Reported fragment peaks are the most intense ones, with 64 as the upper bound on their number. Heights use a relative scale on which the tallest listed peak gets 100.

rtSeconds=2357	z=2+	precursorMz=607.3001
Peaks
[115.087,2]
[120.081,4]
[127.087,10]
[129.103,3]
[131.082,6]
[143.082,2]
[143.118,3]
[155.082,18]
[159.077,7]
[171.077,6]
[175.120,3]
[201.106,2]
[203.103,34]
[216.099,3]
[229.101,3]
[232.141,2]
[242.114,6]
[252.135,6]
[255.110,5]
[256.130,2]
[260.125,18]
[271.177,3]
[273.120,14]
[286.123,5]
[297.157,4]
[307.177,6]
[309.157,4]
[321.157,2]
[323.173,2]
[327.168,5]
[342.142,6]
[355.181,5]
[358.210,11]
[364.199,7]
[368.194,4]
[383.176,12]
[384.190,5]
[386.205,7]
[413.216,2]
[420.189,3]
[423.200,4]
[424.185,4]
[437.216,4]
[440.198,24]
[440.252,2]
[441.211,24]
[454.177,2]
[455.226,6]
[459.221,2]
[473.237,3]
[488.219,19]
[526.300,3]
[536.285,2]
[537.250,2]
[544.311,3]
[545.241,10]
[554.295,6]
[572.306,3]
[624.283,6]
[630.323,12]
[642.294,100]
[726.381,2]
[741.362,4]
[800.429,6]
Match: SAGGISVPGPMGPS [99%]
PTMs: none
Calculated monoisotopic mass: 1212.5809 Da
Precursor error: +3.9 ppm
Bond coverage: 10 of 13
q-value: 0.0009
Cleavage: one end was not made by the enzyme
Labelled peaks: internal-PG-CO = 127.087, a2 = 131.082, internal-PG = 155.082, b2 = 159.077, internal-PM-CO = 201.106, y2 = 203.103, b3 = 216.099, internal-PM = 229.101, y3-H2O = 242.114, internal-PGP = 252.135, b4-H2O = 255.110, y3 = 260.125, b4 = 273.120, internal-GPM = 286.123, a5 = 358.210, b5-H2O = 368.194, internal-PGPM = 383.176, b5 = 386.205, internal-PGPMG = 440.198, b6-H2O = 455.226, b6 = 473.237, y5 = 488.219, internal-PGPMGP = 537.250, a7 = 544.311, y6 = 545.241, b7-H2O = 554.295, b7 = 572.306, y7-H2O = 624.283, y7 = 642.294, b9 = 726.381, y8 = 741.362

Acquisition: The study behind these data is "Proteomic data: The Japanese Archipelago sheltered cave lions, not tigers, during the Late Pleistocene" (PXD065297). Experimental condition: organism: Panthera leo; material: bone; setting: modern museum specimen; extract: ammonium bicarbonate extraction, trypsin digestion. The enzyme used for digestion was trypsin. Acquisition details: instrument Orbitrap Exploris 480, fragmentation HCD.